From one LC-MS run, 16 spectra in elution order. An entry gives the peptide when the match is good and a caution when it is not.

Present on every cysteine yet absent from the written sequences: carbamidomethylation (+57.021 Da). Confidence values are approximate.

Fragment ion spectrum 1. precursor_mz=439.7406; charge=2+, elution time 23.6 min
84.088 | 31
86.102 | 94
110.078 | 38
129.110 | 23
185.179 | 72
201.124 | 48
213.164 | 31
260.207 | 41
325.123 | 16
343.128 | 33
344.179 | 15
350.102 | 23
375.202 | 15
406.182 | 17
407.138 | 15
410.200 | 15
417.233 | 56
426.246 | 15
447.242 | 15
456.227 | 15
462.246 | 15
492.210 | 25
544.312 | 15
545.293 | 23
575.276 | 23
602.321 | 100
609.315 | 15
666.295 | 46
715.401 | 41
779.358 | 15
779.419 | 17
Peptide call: VLGM[Oxidation]SDLK, 99%
PTMs: oxidation on M4; Formula: C37H67N9O13S; Calculated mass: 877.4579 Da; Bonds covered: 5 of 7
Fragment annotation:
y2 260.207
y4 462.246
y5 609.315
y6 666.295
y7 779.419
b2 213.164
b4 417.233
y6-CH4SO 602.321

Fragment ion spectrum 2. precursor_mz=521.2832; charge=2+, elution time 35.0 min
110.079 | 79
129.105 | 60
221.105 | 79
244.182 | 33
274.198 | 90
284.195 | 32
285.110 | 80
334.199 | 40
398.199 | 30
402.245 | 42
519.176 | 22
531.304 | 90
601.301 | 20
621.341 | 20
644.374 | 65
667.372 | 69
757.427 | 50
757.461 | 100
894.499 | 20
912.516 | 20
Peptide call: M[Oxidation]HLLGAEVR, 99%
PTMs: oxidation on M1; Formula: C44H76N14O13S; Calculated mass: 1040.5437 Da; Bonds covered: 5 of 8
Fragment annotation:
y2 274.198
y5 531.304
y6 644.374
y7 757.461
y8 894.499
b2 285.110
b3 398.199
b2-CH4SO 221.105
b3-CH4SO 334.199
b6-H2O 621.341

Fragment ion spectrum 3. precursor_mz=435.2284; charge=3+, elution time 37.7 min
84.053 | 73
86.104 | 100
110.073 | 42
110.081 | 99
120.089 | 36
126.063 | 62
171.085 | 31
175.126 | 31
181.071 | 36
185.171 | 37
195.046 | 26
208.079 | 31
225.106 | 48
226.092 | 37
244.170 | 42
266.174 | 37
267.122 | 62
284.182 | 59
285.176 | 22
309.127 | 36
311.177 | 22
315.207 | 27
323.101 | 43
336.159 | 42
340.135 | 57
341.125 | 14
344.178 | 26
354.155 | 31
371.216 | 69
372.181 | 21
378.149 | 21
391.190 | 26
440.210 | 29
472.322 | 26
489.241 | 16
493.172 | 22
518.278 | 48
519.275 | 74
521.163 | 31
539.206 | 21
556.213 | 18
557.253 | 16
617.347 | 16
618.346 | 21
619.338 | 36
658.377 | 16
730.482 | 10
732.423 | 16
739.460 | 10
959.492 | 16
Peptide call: ESQNNLVFSHK at M+1, 85%
PTMs: none; Formula: C56H87N17O19; Calculated mass: 1301.6364 Da; Bonds covered: 4 of 10
Fragment annotation:
y2 284.182
y3 371.216
y4 518.278
y5 617.347
b5-NH3 556.213
Imm-H 110.073
y4 isotope 519.275
y5 isotope 618.346

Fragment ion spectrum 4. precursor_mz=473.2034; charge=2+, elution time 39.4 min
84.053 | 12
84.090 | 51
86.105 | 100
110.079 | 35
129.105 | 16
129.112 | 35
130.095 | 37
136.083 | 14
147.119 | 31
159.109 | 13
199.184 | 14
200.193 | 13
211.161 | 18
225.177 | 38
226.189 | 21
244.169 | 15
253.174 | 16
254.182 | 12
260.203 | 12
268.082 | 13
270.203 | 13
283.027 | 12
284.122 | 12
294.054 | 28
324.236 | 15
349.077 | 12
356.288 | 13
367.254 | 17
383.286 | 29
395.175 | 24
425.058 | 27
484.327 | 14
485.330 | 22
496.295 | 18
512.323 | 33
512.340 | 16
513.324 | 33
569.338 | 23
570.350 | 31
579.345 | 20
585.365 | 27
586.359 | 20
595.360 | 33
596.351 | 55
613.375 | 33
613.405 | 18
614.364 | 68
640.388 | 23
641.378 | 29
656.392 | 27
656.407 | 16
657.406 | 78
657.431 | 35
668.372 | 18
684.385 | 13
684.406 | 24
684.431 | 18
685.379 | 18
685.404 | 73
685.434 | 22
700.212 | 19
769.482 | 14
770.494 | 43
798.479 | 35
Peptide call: not identified

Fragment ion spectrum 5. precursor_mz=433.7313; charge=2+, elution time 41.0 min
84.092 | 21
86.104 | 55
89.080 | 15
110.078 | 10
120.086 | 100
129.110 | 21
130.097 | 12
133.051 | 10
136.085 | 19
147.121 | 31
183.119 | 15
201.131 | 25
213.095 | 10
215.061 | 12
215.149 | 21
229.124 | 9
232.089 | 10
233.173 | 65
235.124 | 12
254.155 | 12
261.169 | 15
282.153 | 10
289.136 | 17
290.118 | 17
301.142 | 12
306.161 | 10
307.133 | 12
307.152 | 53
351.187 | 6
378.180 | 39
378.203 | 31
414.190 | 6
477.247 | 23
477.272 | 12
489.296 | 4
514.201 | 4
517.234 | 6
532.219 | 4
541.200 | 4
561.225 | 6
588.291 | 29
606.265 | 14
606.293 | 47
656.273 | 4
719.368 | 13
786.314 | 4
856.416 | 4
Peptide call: FIEVACK, 99%
PTMs: only the fixed ones; Formula: C39H63N9O11S; Calculated mass: 865.4368 Da; Bonds covered: 5 of 6
Fragment annotation:
y2 307.152
y3 378.180
y4 477.247
y5 606.293
y6 719.368
b2 261.169
y2-H2O 289.136
y2-NH3 290.118
y5-H2O 588.291
y6-H2O++ 351.187
a2 233.173

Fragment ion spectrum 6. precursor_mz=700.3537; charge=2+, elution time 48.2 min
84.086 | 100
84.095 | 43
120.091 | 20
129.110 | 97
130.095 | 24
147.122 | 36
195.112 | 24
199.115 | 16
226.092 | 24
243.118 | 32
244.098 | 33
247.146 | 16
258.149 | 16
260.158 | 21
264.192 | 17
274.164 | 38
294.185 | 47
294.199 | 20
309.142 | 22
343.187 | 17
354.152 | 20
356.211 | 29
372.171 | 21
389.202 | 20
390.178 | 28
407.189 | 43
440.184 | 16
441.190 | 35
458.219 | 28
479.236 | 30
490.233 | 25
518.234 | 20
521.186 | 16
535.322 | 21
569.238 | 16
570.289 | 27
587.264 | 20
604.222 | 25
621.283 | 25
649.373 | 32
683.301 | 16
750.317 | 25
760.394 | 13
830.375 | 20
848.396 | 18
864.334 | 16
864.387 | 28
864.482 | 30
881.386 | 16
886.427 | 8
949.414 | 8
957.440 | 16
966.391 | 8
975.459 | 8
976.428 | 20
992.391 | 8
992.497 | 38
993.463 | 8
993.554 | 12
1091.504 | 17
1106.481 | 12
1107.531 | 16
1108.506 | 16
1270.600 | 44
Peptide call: ENYYIAKENQK, 90%
PTMs: none; Formula: C62H94N16O21; Calculated mass: 1398.6779 Da; Bonds covered: 5 of 10
Fragment annotation:
y3 389.202
y8 993.554
y10 1270.600
b2 244.098
b5 683.301
y2-NH3 258.149
y9-NH3++ 570.289
b8-H2O 993.463
b9-H2O 1107.531
b9-NH3 1108.506

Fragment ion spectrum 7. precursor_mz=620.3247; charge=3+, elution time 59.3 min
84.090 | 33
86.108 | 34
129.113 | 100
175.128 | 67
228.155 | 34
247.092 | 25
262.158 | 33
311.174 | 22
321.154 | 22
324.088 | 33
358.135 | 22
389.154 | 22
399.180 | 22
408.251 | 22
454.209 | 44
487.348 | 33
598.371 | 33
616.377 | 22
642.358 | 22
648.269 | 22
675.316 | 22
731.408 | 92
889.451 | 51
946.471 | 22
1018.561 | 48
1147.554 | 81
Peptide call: LNQDIKEESADEIAKR, 90%
PTMs: none; Formula: C77H131N23O30; Calculated mass: 1857.9432 Da; Bonds covered: 5 of 15
Fragment annotation:
y4 487.348
y5 616.377
y6 731.408
y8 889.451
y10 1147.554
y5-H2O 598.371
int. NQD 358.135
Imm-R 129.113

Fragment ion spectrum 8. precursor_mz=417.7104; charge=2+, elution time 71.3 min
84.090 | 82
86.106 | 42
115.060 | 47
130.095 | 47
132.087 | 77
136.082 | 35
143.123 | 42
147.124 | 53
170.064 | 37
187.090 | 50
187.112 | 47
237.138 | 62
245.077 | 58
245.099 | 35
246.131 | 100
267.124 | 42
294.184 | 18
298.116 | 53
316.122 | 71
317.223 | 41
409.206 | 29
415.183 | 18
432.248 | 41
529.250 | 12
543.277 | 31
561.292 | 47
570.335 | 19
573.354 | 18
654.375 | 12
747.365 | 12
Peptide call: SWEDAVK, 95%
PTMs: none; Formula: C37H55N9O13; Calculated mass: 833.3919 Da; Bonds covered: 4 of 6
Fragment annotation:
y3 317.223
y4 432.248
y5 561.292
y6 747.365
y5-H2O 543.277
a2 246.131
precursor-NH3++ 409.206
int. EDAV 415.183

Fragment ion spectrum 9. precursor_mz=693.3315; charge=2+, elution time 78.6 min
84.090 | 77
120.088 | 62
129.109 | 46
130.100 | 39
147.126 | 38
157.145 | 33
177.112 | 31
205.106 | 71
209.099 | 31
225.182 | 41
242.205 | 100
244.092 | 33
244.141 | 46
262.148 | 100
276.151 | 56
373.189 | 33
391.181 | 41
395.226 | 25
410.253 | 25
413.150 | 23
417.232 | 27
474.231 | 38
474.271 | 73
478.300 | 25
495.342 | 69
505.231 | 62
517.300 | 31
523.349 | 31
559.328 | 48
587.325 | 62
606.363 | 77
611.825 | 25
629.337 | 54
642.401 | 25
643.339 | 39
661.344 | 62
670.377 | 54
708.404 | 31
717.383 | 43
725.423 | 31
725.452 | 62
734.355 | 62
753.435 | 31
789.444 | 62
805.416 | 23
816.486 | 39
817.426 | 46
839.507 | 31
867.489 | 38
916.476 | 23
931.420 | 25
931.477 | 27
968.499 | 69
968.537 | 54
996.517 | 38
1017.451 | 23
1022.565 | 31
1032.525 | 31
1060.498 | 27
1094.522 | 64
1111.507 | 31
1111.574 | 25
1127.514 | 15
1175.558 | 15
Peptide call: RIM[Oxidation]GLM[Oxidation]FNEDK, 99%
PTMs: oxidation on M3 and oxidation on M6; Formula: C58H96N16O19S2; Calculated mass: 1384.6479 Da; Bonds covered: 7 of 10
Fragment annotation:
y2 262.148
y3 391.181
y4 505.231
b3 417.232
b4 474.231
b5 587.325
b6 734.355
b4-CH4SO 410.253
b6-CH4SO 670.377
b7-CH4SO 817.426
b8-CH4SO 931.477
b10-CH4SO 1175.558
a1 129.109
a2 242.205
a5 559.328

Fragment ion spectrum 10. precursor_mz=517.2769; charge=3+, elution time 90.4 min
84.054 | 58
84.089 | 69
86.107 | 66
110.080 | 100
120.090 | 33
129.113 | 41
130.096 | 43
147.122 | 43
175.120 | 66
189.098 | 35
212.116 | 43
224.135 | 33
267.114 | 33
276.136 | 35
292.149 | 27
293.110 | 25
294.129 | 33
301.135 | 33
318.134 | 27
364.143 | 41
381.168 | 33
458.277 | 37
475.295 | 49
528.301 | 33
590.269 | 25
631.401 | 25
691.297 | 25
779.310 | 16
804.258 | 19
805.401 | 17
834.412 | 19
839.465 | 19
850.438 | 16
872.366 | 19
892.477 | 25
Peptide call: no reliable match

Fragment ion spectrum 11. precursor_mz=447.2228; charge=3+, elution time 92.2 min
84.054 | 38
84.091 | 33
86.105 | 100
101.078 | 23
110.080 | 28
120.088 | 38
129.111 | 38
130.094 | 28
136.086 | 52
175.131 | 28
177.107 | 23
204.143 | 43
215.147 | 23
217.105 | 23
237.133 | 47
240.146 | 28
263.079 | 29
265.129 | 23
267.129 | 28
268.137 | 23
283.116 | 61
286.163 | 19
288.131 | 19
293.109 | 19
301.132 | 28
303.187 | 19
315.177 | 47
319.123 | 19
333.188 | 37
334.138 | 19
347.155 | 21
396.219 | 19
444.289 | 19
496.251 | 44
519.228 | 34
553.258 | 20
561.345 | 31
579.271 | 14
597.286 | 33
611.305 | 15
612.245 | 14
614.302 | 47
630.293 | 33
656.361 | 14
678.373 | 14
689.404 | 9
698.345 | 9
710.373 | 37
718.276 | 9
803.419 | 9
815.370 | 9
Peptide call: EGNLSEITYEGK, 90%
PTMs: none; Formula: C57H90N14O23; Calculated mass: 1338.6303 Da; Bonds covered: 6 of 11
Fragment annotation:
y2 204.143
y3 333.188
y4 496.251
y5 597.286
y6 710.373
b3 301.132
b6 630.293
y1-NH3 130.094
y3-H2O 315.177
y5-H2O 579.271
b3-H2O 283.116
b6-H2O 612.245

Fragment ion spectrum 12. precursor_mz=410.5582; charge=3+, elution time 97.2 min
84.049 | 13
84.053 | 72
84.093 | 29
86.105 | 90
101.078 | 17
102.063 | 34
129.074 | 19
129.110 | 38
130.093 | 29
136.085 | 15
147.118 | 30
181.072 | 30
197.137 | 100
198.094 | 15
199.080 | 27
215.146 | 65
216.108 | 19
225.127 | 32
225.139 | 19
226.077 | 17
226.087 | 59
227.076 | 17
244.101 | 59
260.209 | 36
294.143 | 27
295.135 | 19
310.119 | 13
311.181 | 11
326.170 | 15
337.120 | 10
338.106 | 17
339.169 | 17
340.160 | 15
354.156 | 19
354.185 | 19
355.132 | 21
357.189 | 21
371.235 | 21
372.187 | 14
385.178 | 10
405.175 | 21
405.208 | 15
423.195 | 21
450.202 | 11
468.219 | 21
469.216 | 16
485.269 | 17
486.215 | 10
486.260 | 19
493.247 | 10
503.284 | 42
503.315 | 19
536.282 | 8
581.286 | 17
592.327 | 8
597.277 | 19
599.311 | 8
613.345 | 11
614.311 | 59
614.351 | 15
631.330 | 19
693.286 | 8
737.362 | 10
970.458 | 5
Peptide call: EIENLQNEIK, 90%
PTMs: none; Formula: C52H88N14O20; Calculated mass: 1228.6299 Da; Bonds covered: 6 of 9
Fragment annotation:
y1 147.118
y2 260.209
y4 503.284
y5 631.330
b3 372.187
b4 486.215
b5 599.311
b8 970.458
y3-H2O 371.235
y4-H2O 485.269
y4-NH3 486.260
y5-H2O 613.345
y5-NH3 614.311
b2-H2O 225.127
b3-H2O 354.156
b4-H2O 468.219
b4-NH3 469.216
b5-H2O 581.286
a2 215.146

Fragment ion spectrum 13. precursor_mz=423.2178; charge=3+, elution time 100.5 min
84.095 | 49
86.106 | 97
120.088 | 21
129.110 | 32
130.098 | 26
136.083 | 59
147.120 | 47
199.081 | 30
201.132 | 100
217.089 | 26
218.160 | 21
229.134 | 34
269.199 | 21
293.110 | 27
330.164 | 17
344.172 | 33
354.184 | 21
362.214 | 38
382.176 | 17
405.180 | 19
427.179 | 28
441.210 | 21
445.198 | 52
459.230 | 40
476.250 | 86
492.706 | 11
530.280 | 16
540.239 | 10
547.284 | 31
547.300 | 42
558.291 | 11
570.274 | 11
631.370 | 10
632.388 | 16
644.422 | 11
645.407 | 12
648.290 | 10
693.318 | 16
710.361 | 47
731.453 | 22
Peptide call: DIDTLYANSGAK, 90%
PTMs: none; Formula: C54H86N14O21; Calculated mass: 1266.6092 Da; Bonds covered: 7 of 11
Fragment annotation:
y1 147.120
y2 218.160
y4 362.214
y5 476.250
y6 547.284
y7 710.361
b4 445.198
b5 558.291
y5-NH3 459.230
y6-NH3 530.280
y7-NH3 693.318
b4-H2O 427.179
a2 201.132

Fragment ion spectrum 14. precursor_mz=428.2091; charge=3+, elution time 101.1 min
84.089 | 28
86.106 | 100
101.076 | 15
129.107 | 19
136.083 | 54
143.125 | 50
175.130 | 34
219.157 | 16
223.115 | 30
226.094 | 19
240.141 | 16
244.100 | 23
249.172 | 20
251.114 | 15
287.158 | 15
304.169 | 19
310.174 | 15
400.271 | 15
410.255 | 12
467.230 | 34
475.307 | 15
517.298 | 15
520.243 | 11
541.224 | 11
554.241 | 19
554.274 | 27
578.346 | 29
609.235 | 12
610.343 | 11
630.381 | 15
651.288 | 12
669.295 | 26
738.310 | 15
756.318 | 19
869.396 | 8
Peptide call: GIQDLSDSYER, 99%
PTMs: none; Formula: C53H83N15O22; Calculated mass: 1281.5837 Da; Bonds covered: 6 of 10
Fragment annotation:
y2 304.169
y3 467.230
y4 554.241
y5 669.295
y6 756.318
y7 869.396
y5-H2O 651.288
y6-H2O 738.310

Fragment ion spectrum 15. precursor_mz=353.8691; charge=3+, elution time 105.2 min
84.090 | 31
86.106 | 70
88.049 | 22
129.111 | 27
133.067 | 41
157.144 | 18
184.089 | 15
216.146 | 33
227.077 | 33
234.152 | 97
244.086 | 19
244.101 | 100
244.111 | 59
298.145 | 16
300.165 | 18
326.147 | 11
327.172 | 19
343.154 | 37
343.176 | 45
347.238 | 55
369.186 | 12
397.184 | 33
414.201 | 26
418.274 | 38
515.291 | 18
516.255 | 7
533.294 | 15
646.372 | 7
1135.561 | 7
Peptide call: DQVALDALSK, 99%
PTMs: none; Formula: C45H78N12O17; Calculated mass: 1058.5608 Da; Bonds covered: 7 of 9
Fragment annotation:
y2 234.152
y3 347.238
y4 418.274
y5 533.294
y6 646.372
b2 244.086
b3 343.154
b4 414.201
y5-H2O 515.291
y5-NH3 516.255
b3-NH3 326.147
b4-NH3 397.184

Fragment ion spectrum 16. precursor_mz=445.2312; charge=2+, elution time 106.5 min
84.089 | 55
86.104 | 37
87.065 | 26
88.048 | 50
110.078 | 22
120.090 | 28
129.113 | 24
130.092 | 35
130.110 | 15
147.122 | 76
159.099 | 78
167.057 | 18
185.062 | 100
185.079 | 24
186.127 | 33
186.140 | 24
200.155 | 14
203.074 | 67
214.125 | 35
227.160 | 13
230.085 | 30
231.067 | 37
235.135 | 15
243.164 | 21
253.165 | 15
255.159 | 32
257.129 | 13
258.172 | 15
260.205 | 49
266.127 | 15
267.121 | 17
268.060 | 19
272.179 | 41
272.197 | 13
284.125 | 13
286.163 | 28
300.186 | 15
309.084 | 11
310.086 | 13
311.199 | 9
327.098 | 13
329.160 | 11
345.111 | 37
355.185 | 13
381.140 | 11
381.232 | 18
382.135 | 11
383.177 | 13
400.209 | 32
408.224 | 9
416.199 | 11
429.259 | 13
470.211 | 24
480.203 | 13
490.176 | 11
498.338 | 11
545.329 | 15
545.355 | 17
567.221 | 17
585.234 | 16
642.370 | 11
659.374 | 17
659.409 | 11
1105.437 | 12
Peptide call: no peptide assigned

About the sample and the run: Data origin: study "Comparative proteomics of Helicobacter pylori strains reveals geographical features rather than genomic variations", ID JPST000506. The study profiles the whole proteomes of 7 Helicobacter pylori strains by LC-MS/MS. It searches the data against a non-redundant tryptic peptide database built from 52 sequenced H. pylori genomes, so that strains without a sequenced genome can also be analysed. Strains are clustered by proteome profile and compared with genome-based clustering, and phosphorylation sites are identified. The sample: organism: Helicobacter pylori. Proteins were cut into peptides with trypsin.